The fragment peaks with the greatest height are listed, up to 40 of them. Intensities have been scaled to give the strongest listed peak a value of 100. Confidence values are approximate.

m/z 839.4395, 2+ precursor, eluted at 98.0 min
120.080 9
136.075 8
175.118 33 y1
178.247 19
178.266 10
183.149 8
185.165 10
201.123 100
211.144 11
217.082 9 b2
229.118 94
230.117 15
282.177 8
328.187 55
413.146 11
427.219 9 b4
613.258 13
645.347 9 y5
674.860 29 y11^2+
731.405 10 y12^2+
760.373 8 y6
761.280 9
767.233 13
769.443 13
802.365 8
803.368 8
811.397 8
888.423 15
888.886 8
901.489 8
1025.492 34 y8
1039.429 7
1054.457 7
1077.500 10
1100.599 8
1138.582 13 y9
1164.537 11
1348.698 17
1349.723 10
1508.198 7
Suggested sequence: SELPILHQDWLNGR (very high)
Modifications: none
Chemical formula: C75H116N22O22
Precursor mass error: +0.6 ppm
Cleavages seen: 8 of 13
Observed mass: 1676.864 Da
Order not fixed by the main ion series: S1-E2, H7-Q8, W10-G13

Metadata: Conditions of this sample: organism: Saccharomyces cerevisiae. Proteolysis: trypsin. Fragmentation by HCD.